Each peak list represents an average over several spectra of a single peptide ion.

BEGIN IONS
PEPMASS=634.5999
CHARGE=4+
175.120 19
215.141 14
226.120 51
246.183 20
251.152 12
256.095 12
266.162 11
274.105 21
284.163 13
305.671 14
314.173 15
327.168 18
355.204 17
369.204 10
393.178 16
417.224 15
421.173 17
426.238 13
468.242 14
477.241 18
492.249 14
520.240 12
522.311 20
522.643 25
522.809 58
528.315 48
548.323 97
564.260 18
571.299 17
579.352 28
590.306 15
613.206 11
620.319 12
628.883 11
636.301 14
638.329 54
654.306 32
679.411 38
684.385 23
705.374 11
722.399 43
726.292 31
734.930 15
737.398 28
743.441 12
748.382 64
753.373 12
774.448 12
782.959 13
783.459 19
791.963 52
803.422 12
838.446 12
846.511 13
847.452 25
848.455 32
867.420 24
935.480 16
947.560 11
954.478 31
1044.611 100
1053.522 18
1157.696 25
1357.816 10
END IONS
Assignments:
- y_2, 246.183
- y_7, 846.511
- y_8, 947.560
- y_9, 1044.611
- y_9^2+, 522.809
- y_10, 1157.696
- y_10^2+, 579.352
- y_11^2+, 628.883
- y_12, 1357.816
- y_12^2+, 679.411
- y_13^2+, 743.441
- y_14^2+, 791.963
- y_14^3+, 528.315
- b_2, 266.162
- b_6, 638.329
- b_7, 737.398
- b_7^2+, 369.204
- b_8, 838.446
- b_9^2+, 477.241
- y_13-NH3^2+, 734.930
- y_14-H2O^2+, 782.959
- y_14-NH3^2+, 783.459
- b_6-H2O, 620.319
- internal TL, 215.141
- internal PQ, 226.120
- internal ESG-H2O, 256.095
- internal ESG, 274.105
- internal PQT, 327.168
- internal PQTV, 426.238
Rank 1: KHESGVVTDPQTVLPTTTLREVK
Probability: 99%
PTMs: none | Molecular formula: C110H187N31O37 | Theoretical neutral mass: 2534.3704 Da | Source protein: Inosine-5'-monophosphate dehydrogenase (guaB, P0ADG7)

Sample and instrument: Species sampled: Escherichia coli. How were the ions fragmented? By HCD.